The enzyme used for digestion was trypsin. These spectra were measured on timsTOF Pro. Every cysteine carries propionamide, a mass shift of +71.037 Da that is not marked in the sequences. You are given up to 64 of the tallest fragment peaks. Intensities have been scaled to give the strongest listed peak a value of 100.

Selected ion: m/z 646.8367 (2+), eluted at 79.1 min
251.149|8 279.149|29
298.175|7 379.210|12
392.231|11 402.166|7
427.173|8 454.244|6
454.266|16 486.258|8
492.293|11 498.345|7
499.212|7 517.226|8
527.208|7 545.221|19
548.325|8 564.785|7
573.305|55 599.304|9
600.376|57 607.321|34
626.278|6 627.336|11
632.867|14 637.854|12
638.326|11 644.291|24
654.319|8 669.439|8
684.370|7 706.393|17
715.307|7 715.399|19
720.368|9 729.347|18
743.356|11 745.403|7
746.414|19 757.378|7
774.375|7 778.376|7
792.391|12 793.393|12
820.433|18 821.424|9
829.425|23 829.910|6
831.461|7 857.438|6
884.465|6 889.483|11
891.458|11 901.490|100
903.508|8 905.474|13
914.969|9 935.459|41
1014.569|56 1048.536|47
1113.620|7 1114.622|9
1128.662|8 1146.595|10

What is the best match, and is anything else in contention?
1. FPLDNVDIGFR, probability 99%

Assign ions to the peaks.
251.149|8 [unknown] 279.149|29 [unknown]
298.175|7 [unknown] 379.210|12 [y3]
392.231|11 [unknown] 402.166|7 [unknown]
427.173|8 [unknown] 454.244|6 [unknown]
454.266|16 [unknown] 486.258|8 [unknown]
492.293|11 [y4] 498.345|7 [unknown]
499.212|7 [unknown] 517.226|8 [unknown]
527.208|7 [unknown] 545.221|19 [unknown]
548.325|8 [unknown] 564.785|7 [y10-NH3++]
573.305|55 [y10++] 599.304|9 [unknown]
600.376|57 [unknown] 607.321|34 [y5]
626.278|6 [unknown] 627.336|11 [unknown]
632.867|14 [unknown] 637.854|12 [unknown]
638.326|11 [precursor-NH3++] 644.291|24 [unknown]
654.319|8 [unknown] 669.439|8 [unknown]
684.370|7 [unknown] 706.393|17 [y6]
715.307|7 [unknown] 715.399|19 [unknown]
720.368|9 [unknown] 729.347|18 [unknown]
743.356|11 [unknown] 745.403|7 [unknown]
746.414|19 [unknown] 757.378|7 [unknown]
774.375|7 [unknown] 778.376|7 [unknown]
792.391|12 [unknown] 793.393|12 [unknown]
820.433|18 [y7] 821.424|9 [unknown]
829.425|23 [unknown] 829.910|6 [unknown]
831.461|7 [unknown] 857.438|6 [unknown]
884.465|6 [unknown] 889.483|11 [unknown]
891.458|11 [unknown] 901.490|100 [unknown]
903.508|8 [unknown] 905.474|13 [unknown]
914.969|9 [unknown] 935.459|41 [y8]
1014.569|56 [unknown] 1048.536|47 [y9]
1113.620|7 [unknown] 1114.622|9 [unknown]
1128.662|8 [unknown] 1146.595|10 [unknown]

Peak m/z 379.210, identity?
The ion y3 accounts for m/z 379.210: the last 3 residues (GFR), charge 1+.

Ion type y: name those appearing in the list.
y3, y4, y5, y6, y7, y8, y9 and y10.